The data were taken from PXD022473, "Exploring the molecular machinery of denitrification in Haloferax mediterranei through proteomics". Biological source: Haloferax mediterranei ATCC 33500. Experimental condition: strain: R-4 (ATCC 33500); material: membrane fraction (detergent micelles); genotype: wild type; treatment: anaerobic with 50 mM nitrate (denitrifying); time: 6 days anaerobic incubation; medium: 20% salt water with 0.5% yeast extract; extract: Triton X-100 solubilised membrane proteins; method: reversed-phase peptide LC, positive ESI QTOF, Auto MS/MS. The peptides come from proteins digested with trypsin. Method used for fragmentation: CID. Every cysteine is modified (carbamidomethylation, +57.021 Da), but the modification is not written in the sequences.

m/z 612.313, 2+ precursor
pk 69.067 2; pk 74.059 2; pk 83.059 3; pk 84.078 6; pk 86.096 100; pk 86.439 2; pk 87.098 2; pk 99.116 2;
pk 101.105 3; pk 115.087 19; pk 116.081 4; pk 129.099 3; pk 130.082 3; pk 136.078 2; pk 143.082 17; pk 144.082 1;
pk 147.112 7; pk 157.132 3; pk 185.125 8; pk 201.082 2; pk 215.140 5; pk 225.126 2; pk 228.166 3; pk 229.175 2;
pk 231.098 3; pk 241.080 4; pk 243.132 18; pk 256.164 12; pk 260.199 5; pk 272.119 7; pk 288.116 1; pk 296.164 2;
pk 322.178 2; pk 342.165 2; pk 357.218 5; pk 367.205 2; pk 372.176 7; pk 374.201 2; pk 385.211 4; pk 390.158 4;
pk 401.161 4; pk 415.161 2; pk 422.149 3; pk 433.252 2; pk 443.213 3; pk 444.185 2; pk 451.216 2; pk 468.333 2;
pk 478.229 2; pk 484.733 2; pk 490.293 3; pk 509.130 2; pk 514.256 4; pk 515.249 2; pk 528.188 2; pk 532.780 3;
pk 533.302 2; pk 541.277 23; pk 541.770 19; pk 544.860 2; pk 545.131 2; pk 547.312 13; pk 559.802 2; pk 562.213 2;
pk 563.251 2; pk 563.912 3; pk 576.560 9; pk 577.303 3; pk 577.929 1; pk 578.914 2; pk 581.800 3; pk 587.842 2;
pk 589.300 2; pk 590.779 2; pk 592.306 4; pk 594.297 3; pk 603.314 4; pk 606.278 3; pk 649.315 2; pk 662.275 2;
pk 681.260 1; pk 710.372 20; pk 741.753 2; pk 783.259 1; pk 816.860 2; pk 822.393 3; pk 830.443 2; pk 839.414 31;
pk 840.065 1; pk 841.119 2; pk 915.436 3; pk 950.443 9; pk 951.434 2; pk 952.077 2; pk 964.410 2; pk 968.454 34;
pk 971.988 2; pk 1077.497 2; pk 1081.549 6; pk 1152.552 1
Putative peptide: AAIEEYGTELK
Confidence in the match: 99%
Elemental formula: C54H86N12O20
Monoisotopic mass: 1222.6081 Da
Matched intensity: 61%
Protein's organism: Haloferax mediterranei
Measured neutral mass: 1222.611 Da
Residues the ladder does not order: T8-E9
Fragment ions:
mz,ion
74.059,immonium T
86.096,immonium L/I
87.098,immonium L/I isotope
115.087,a2
136.078,immonium Y
143.082,b2
147.112,y1
228.166,a3
231.098,TE internal
256.164,b3
260.199,y2
372.176,IEE internal
385.211,b4
443.213,AIEE internal
484.733,y8++
490.293,y4
514.256,b5
541.277,y9++
547.312,y5
603.314,prec-H2O++
710.372,y6
822.393,y7-NH3
839.414,y7
950.443,y8-H2O
951.434,y8-NH3
964.410,b9
968.454,y8
1077.497,b10
1081.549,y9